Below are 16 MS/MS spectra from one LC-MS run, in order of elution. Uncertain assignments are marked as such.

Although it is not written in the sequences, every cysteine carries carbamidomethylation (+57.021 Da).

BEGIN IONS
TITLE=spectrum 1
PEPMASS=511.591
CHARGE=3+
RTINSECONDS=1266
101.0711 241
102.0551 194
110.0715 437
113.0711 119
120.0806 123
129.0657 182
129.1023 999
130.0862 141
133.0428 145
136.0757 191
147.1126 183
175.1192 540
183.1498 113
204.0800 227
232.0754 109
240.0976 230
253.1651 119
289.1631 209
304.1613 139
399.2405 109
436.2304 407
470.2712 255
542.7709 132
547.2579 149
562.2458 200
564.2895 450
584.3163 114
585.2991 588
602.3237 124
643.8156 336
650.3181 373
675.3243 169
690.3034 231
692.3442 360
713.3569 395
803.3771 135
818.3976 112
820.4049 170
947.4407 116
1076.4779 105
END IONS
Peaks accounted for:
- 585.2991: b(5)
- 175.1192: y(1)
- 564.2895: y(4)
- 436.2304: y(3)
- 713.3569: b(6)
- 692.3442: y(5)
- 470.2712: b(4)
- 101.0711: imm(Q)
- 289.1631: y(2)
- 102.0551: imm(E)
- 820.4049: y(6)
- 675.3243: y(5)-NH3
- 547.2579: y(4)-NH3
- 803.3771: y(6)-NH3
- 120.0806: imm(F)
- 253.1651: b(2)-NH3
Interpretation: LREAN[Deamidated]QQQQFNR
Confidence in the match: 0.95
Theoretical neutral mass: 1531.7492 Da
Matched intensity: 47%
Source protein: Spectrin alpha chain, non-erythrocytic 1 (SPTAN1, A0A0B8RZ36)
Observed mass: 1531.751 Da

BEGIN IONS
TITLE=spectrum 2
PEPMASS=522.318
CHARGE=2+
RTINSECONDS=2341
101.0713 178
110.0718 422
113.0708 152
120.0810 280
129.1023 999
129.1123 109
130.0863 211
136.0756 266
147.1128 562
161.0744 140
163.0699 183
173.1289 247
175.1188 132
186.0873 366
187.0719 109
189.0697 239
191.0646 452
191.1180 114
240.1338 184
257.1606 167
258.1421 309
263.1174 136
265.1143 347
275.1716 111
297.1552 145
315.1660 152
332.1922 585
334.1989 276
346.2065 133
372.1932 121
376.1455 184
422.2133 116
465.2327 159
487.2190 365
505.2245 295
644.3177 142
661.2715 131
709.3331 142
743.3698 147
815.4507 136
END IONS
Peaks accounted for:
- 129.1023: y(1)-H2O
- 147.1128: y(1)
- 258.1421: y(2)-NH3
- 130.0863: y(1)-NH3
- 101.0713: imm(Q)
- 257.1606: y(2)-H2O
- 815.4507: y(7)
- 346.2065: y(3)
- 275.1716: y(2)
Interpretation: KVENLIAQK via the M+1 peak
Confidence in the match: 0.99
Theoretical neutral mass: 1041.6182 Da
Matched intensity: 29%
Observed mass: 1042.621 Da (M+1 peak)

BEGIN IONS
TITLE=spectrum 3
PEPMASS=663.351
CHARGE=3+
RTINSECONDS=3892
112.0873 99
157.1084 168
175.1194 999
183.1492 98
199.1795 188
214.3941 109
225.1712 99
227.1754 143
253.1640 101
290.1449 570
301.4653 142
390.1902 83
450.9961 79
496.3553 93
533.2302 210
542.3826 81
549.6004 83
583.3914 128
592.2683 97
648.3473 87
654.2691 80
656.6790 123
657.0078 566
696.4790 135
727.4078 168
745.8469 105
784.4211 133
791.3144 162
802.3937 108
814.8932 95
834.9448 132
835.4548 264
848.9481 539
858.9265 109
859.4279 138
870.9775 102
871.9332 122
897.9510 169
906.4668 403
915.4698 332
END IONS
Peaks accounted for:
- 175.1194: y(1)
- 290.1449: y(2)
- 657.0078: p-NH3+++
- 848.9481: b(16)++
- 906.4668: b(17)++
- 915.4698: y(17)++
- 533.2302: y(5)
- 199.1795: int(IL-CO)
- 897.9510: b(17)-NH3++
- 727.4078: b(13)++
- 157.1084: y(1)-H2O
- 791.3144: y(7)
- 227.1754: int(IL)
- 859.4279: y(16)++ iso1
- 696.4790: b(6)
- 784.4211: b(15)++
- 583.3914: b(5)
- 656.6790: p-H2O+++
- 858.9265: y(16)++
- 802.3937: y(15)++
- 745.8469: y(14)++
- 253.1640: b(2)-NH3
- 112.0873: imm(R-NH3)
- 496.3553: b(4)
Interpretation: RILISLATGNREEGGEDR via the M+2 peak
Confidence in the match: 0.99
Theoretical neutral mass: 1985.0290 Da
Matched intensity: 77%
Observed mass: 1987.031 Da (M+2 peak)

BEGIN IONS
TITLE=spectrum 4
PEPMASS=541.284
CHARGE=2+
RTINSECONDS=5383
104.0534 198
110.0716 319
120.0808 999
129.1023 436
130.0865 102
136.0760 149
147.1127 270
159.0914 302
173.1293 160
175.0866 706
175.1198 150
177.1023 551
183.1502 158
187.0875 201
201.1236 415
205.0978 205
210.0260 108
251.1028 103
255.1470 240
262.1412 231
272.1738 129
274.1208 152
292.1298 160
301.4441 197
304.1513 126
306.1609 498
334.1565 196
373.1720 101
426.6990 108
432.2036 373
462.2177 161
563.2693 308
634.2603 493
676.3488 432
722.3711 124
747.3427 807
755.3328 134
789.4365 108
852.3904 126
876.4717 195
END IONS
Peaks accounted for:
- 120.0808: imm(F)
- 177.1023: a(2)
- 129.1023: y(1)-H2O
- 676.3488: y(6)
- 563.2693: y(5)
- 147.1127: y(1)
- 262.1412: y(2)
- 205.0978: b(2)
- 187.0875: b(2)-H2O
- 876.4717: y(8)
- 462.2177: y(4)
- 292.1298: b(3)
- 274.1208: b(3)-H2O
- 789.4365: y(7)
- 130.0865: y(1)-NH3
- 373.1720: y(3)-H2O
Interpretation: GFSLLTAEDK via the M+1 peak
Confidence in the match: 0.99
Theoretical neutral mass: 1079.5499 Da
Matched intensity: 42%
Source protein: Poly [ADP-ribose] polymerase (PARP1, A0A0B8RZA8)
Observed mass: 1080.553 Da (M+1 peak)

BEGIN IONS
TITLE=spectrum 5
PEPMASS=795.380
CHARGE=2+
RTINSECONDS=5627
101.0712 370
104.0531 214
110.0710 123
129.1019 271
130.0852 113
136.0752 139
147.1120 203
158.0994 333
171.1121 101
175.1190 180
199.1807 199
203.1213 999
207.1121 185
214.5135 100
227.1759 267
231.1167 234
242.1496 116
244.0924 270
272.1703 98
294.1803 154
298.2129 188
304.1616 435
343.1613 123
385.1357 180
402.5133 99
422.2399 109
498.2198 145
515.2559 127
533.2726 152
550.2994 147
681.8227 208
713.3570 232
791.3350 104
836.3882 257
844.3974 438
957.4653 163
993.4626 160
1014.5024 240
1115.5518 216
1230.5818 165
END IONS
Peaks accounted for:
- 203.1213: a(2)
- 844.3974: y(6)
- 101.0712: imm(Q)
- 129.1019: y(1)-H2O
- 244.0924: int(QD)
- 1014.5024: y(8)
- 231.1167: b(2)
- 713.3570: y(5)
- 1115.5518: y(9)
- 104.0531: imm(M)
- 147.1120: y(1)
- 1230.5818: y(10)
- 294.1803: y(2)
- 533.2726: y(4)-NH3
- 550.2994: y(4)
- 136.0752: imm(Y)
- 343.1613: int(VQD)
- 130.0852: y(1)-NH3
- 422.2399: y(3)
- 171.1121: int(GL)
Interpretation: MVQDTGLMYQQFK via the M+1 peak
Confidence in the match: 0.99
Theoretical neutral mass: 1587.7425 Da
Matched intensity: 57%
Observed mass: 1588.745 Da (M+1 peak)

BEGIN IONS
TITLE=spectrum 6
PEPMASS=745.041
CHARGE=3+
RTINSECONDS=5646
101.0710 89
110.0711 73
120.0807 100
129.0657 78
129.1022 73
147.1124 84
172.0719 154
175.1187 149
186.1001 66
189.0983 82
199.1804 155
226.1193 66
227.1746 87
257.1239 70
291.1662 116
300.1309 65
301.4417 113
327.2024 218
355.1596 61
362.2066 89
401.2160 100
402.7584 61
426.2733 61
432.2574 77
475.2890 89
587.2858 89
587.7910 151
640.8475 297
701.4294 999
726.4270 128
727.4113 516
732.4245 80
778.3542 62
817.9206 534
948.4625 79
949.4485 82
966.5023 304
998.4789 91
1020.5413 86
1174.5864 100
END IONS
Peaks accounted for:
- 199.1804: a(2)
- 291.1662: y(3)
- 120.0807: imm(F)
- 998.4789: b(9)
- 475.2890: y(5)
- 362.2066: y(4)
- 227.1746: b(2)
- 147.1124: y(1)
- 732.4245: y(8)
- 110.0711: imm(H)
- 129.1022: y(1)-H2O
Interpretation: LLEASHAFEVSDSNGSLIASGK via the M+1 peak
Confidence in the match: 0.70
Not ruled out: LLEASHAFEVSDSN[Deamidated]GSLIASGK (0.20)
Observed mass: 2232.101 Da (M+1 peak)

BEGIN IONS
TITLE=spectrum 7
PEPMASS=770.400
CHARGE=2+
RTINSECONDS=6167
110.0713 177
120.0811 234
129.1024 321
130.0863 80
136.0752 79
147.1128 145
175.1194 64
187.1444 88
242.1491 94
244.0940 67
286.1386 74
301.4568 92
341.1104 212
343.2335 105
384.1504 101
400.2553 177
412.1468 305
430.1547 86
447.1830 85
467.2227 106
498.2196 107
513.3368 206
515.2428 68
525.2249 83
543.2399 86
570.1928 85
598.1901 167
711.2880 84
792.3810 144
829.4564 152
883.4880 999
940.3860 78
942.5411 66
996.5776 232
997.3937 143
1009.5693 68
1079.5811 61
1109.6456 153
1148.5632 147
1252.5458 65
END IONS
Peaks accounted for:
- 883.4880: y(9)
- 129.1024: y(1)-H2O
- 412.1468: b(5)-H2O
- 996.5776: y(10)
- 341.1104: b(4)-H2O
- 513.3368: y(5)
- 400.2553: y(4)
- 1109.6456: y(11)
- 147.1128: y(1)
- 343.2335: y(3)
- 242.1491: int(GAL)
- 543.2399: b(6)
- 430.1547: b(5)
- 525.2249: b(6)-H2O
- 130.0863: y(1)-NH3
- 286.1386: int(GDL)
- 515.2428: a(6)
- 244.0940: int(DGA)
Interpretation: EGDGALLPTGDLGPVK via the M+1 peak
Confidence in the match: 0.90
Theoretical neutral mass: 1537.7988 Da
Matched intensity: 59%
Observed mass: 1538.785 Da (M+1 peak)

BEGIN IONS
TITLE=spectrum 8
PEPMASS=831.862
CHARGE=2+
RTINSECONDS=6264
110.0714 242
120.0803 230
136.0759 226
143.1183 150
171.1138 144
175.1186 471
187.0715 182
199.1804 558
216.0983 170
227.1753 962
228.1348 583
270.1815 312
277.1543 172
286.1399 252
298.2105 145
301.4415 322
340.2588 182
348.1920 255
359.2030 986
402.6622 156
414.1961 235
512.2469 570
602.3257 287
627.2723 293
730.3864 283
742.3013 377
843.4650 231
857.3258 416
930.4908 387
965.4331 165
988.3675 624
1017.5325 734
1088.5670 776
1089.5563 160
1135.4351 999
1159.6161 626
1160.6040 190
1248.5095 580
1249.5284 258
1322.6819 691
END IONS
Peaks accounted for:
- 1135.4351: y(9)
- 988.3675: y(8)
- 1248.5095: y(10)
- 512.2469: y(4)
- 175.1186: y(1)
- 857.3258: y(7)
- 742.3013: y(6)
- 627.2723: y(5)
- 286.1399: b(3)
- 414.1961: b(4)
- 120.0803: imm(F)
- 136.0759: imm(Y)
- 187.0715: b(2)
Interpretation: ADVQLFMDDDSYSR via the M+1 peak
Confidence in the match: 0.99
Theoretical neutral mass: 1660.7039 Da
Matched intensity: 35%
Source protein: Caveolin-2 (CAV2, Q2QLE2)
Observed mass: 1661.709 Da (M+1 peak)

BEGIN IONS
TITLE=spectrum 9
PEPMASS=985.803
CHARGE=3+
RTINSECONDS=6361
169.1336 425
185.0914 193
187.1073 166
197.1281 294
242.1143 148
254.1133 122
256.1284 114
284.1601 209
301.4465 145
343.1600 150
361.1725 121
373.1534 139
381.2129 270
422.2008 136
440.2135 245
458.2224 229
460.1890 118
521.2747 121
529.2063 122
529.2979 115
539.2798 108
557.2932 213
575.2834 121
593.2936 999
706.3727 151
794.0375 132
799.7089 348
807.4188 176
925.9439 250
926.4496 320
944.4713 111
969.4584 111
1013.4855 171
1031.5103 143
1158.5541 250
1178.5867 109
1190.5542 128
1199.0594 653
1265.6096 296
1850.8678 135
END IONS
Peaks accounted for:
- 593.2936: y(5)
- 1199.0594: y(24)++
- 169.1336: int(PV-CO)
- 926.4496: y(18)++ iso1
- 1265.6096: y(11)
- 197.1281: int(PV)
- 381.2129: y(3)
- 925.9439: y(18)++
- 440.2135: b(5)-H2O
- 458.2224: b(5)
- 557.2932: b(6)
- 284.1601: int(SPV)
- 185.0914: int(SP)
- 807.4188: y(7)
- 1013.4855: y(9)-H2O
- 187.1073: b(2)
- 706.3727: y(6)
- 343.1600: b(4)-H2O
- 242.1143: int(PSG)
- 1031.5103: y(9)
- 373.1534: int(PSGM)
- 1850.8678: y(18)
- 1190.5542: y(24)-NH3++
- 361.1725: b(4)
- 575.2834: y(5)-H2O
- 529.2979: a(6)
- 256.1284: b(3)-H2O
- 969.4584: y(19)++
- 944.4713: y(8)
- 1178.5867: y(10)
- 539.2798: b(6)-H2O
Interpretation: VSSSPVPSGMSSPSGGSTVSFSHTLPDFSK via the M+2 peak
Confidence in the match: 0.90
Theoretical neutral mass: 2952.3811 Da
Matched intensity: 82%
Observed mass: 2954.387 Da (M+2 peak)

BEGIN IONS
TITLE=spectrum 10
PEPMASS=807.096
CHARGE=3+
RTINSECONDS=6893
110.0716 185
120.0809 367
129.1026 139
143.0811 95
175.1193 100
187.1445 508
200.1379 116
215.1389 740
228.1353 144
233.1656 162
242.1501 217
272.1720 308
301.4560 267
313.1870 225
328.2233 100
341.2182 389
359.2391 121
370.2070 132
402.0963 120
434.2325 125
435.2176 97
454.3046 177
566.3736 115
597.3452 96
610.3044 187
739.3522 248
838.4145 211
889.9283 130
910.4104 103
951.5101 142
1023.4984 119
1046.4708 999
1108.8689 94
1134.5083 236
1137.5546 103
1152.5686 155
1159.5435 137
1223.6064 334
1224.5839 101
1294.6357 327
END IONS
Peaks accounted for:
- 215.1389: b(2)
- 187.1445: a(2)
- 1223.6064: y(11)
- 1294.6357: y(12)
- 272.1720: y(2)
- 739.3522: y(6)
- 313.1870: int(IAQ)
- 242.1501: int(QI)
- 838.4145: y(7)
- 610.3044: y(5)
- 110.0716: imm(H)
- 1152.5686: y(10)
- 951.5101: y(8)
- 370.2070: int(GVNV)
- 889.9283: y(17)++
- 175.1193: y(1)
- 328.2233: b(3)
- 143.0811: int(AA)
Interpretation: TLIAQIDGVNVAANSLVESNHPR via the M+1 peak
Confidence in the match: 0.98
Theoretical neutral mass: 2417.2663 Da
Matched intensity: 50%
Observed mass: 2418.266 Da (M+1 peak)

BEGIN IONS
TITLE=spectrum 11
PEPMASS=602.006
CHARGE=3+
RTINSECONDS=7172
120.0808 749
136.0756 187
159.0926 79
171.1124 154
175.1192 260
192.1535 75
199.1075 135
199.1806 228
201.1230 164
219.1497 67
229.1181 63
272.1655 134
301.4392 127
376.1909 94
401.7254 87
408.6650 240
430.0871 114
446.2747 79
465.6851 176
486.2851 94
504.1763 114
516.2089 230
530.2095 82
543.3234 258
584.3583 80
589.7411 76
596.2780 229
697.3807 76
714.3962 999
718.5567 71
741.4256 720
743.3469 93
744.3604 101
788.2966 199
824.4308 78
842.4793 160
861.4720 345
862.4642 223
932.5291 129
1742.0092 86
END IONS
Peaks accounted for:
- 714.3962: b(6)
- 120.0808: b(2)-NH3++
- 741.4256: y(7)
- 861.4720: b(7)
- 175.1192: y(1)
- 543.3234: y(5)
- 201.1230: int(VT)
- 842.4793: y(8)
- 171.1124: int(LG)
- 199.1075: int(TP)
- 272.1655: y(5)++
- 486.2851: b(4)
- 446.2747: y(4)
- 697.3807: b(6)-NH3
- 229.1181: int(LD)
Interpretation: RVMVLDFVTPTPLGTR via the M+2 peak
Confidence in the match: 0.99
Theoretical neutral mass: 1800.9920 Da
Matched intensity: 57%
Observed mass: 1802.996 Da (M+2 peak)

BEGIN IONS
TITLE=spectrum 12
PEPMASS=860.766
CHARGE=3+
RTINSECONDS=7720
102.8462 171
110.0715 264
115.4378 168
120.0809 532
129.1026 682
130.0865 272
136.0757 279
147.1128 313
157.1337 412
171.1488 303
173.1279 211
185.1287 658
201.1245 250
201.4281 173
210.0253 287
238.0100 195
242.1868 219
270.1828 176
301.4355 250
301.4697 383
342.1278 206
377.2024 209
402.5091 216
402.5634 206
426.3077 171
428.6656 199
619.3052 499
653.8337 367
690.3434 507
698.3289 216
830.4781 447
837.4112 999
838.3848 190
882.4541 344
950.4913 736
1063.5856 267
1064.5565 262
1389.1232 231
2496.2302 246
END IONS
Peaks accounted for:
- 837.4112: y(7)
- 950.4913: y(8)
- 129.1026: y(1)-H2O
- 185.1287: b(2)
- 120.0809: imm(F)
- 690.3434: y(6)
- 619.3052: y(5)
- 157.1337: a(2)
- 882.4541: b(8)
- 147.1128: y(1)
- 130.0865: y(1)-NH3
- 1063.5856: y(9)
- 242.1868: int(LK)
- 377.2024: y(3)
- 342.1278: int(DPE)
- 426.3077: b(4)
Interpretation: AILKDPEDPTQCFLLFANQTEK via the M+2 peak
Confidence in the match: 0.85
Theoretical neutral mass: 2577.2785 Da
Matched intensity: 55%
Observed mass: 2579.276 Da (M+2 peak)

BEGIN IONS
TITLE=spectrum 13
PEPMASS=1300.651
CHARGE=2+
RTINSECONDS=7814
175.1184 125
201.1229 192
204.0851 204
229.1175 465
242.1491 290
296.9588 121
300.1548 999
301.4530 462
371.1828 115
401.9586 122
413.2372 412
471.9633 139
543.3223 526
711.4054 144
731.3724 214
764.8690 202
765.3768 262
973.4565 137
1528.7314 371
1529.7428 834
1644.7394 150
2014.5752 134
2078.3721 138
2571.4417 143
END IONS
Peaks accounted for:
- 300.1548: b(3)
- 1529.7428: y(14) iso1
- 543.3223: y(5)
- 229.1175: b(2)
- 413.2372: b(4)
- 1528.7314: y(14)
- 242.1491: int(IQ)
- 765.3768: y(14)++ iso1
- 731.3724: y(7)
- 764.8690: y(14)++
- 201.1229: a(2)
- 711.4054: b(7)
- 175.1184: y(1)
Interpretation: DLAIQLGMLDPAEKDEQGMPVTAR via the M+2 peak
Confidence in the match: 0.85
Theoretical neutral mass: 2597.2829 Da
Matched intensity: 73%
Observed mass: 2599.287 Da (M+2 peak)

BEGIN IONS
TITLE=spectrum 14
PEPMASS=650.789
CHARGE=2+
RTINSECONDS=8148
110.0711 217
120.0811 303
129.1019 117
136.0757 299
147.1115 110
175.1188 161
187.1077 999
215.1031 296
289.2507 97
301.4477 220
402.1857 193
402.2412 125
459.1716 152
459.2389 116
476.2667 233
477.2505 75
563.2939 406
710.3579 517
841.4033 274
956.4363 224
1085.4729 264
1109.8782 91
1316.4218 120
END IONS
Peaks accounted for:
- 187.1077: a(2)
- 710.3579: y(6)
- 563.2939: y(5)
- 120.0811: imm(F)
- 215.1031: b(2)
- 841.4033: y(7)
- 1085.4729: y(9)
- 476.2667: y(4)
- 956.4363: y(8)
- 175.1188: y(1)
- 459.1716: b(4)
- 459.2389: y(4)-NH3
Interpretation: DVEDMFSPFGR via the M+1 peak
Confidence in the match: 0.99
Theoretical neutral mass: 1298.5601 Da
Matched intensity: 70%
Source protein: ELAV-like protein (ELAVL1, A0A8D1MVT4)
Observed mass: 1299.563 Da (M+1 peak)

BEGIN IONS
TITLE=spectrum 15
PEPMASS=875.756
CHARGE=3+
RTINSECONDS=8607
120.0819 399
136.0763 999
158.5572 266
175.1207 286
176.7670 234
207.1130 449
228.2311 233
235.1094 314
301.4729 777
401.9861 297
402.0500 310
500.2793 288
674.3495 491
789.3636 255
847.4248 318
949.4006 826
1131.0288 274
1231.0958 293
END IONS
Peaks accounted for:
- 136.0763: imm(Y)
- 949.4006: y(8)
- 674.3495: y(6)
- 207.1130: a(2)
- 120.0819: imm(F)
- 235.1094: b(2)
- 500.2793: y(4)
- 175.1207: y(1)
- 789.3636: y(7)
Interpretation: YAEYFLRPMLQYVCDSSPEVR via the M+2 peak
Confidence in the match: 0.75
Not ruled out: YAEYFLRPMLQ[Deamidated]YVCDSSPEVR via the M+1 peak (0.15)
Observed mass: 2624.246 Da (M+2 peak)

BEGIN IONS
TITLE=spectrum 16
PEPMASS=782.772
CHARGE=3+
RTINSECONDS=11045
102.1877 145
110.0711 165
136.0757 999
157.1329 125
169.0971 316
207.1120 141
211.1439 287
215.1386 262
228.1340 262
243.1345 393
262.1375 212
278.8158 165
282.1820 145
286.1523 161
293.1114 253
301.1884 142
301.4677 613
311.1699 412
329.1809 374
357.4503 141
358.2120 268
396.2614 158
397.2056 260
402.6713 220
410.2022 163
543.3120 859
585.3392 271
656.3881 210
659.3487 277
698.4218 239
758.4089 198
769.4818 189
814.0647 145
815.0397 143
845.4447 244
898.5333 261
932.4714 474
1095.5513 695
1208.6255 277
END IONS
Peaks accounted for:
- 136.0757: imm(Y)
- 543.3120: y(5)
- 243.1345: b(2)
- 215.1386: a(2)
- 228.1340: int(GGI)
- 898.5333: y(8)
- 397.2056: int(PALD)
- 262.1375: y(2)
- 656.3881: y(6)
- 769.4818: y(7)
- 282.1820: int(LPA)
Interpretation: ELVSLMQAGGILAYELLPALDK via the M+2 peak
Confidence in the match: 0.85
Theoretical neutral mass: 2343.2760 Da
Matched intensity: 36%
Observed mass: 2345.294 Da (M+2 peak)

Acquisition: Sampled organism(s): Sus scrofa domesticus. Protein digestion was performed with trypsin. How were the spectra acquired? On Q Exactive HF, using HCD.